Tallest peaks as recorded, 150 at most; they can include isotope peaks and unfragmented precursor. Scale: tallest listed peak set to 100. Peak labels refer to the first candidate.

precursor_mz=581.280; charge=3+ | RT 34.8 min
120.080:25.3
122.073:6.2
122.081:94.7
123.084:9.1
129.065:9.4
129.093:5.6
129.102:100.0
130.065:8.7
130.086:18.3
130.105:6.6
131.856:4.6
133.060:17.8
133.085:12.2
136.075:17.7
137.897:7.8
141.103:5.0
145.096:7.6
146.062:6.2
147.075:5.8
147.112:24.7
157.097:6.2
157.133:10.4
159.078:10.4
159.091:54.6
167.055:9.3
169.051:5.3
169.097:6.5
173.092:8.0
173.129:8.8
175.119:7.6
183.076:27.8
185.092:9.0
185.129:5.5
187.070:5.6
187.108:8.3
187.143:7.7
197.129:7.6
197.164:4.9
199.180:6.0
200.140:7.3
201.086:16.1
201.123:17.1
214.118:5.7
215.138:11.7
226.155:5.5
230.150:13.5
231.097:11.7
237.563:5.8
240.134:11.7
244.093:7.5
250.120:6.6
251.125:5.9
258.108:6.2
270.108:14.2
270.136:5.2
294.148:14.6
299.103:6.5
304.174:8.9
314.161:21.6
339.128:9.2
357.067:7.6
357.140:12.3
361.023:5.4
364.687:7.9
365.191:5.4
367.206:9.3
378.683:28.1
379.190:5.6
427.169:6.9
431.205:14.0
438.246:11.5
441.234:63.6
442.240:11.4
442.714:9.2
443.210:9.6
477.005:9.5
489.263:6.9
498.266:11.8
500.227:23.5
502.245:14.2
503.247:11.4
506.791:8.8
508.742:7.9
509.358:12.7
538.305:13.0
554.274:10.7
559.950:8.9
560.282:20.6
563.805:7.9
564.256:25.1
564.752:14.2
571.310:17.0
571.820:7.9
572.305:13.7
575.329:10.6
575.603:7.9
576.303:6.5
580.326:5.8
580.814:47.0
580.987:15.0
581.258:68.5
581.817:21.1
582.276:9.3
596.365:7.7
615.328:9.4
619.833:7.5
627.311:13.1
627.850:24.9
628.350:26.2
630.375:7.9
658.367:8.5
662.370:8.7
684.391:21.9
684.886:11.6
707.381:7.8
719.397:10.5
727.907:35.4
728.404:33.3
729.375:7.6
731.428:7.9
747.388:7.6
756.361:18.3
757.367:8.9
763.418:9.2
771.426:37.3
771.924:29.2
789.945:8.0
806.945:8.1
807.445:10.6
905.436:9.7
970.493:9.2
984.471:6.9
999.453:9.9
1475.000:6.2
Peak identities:
imm. F: 120.08
y1-H2O+: 129.10
y1-NH3+: 130.09
y1-H2O+ 13C: 130.11
y1+: 147.11
imm. W: 159.09
y2-CH4SO+: 230.15
y2+: 294.15
b2+: 304.17
b4++: 314.16
y3-CH4SO+: 367.21
b5++: 378.68
y3+: 431.21
y4-CH4SO+: 438.25
b3+: 441.23
b3+ 13C: 442.24
b6++: 442.71
b7++: 500.23
y4+: 502.25
prec-CH4SO+++: 559.95
b8++: 564.26
prec-NH3+++: 575.60
y5+: 615.33
b4+: 627.31
b5+: 756.36
b5+ 13C: 757.37
b7+: 999.45
Sequence: RFHWEQDQIAHM[Oxidation]K (firm)
Modifications: oxidation on M12 | Calculated mass: 1740.8155 Da | Share of listed intensity explained: 30% | Backbone bonds with an ion: 11 of 12 | Organism: Homo sapiens | Neutral mass: 1740.818 Da | Residues whose order the peaks leave open: R1-F2

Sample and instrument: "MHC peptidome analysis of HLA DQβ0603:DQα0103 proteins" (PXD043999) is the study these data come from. The material is from Homo sapiens. Recorded for this sample: material: EBV-transformed B cell line, HLA-DQ peptidome. The experiment did not involve protease digestion of the sample. Measured on Q Exactive (HCD).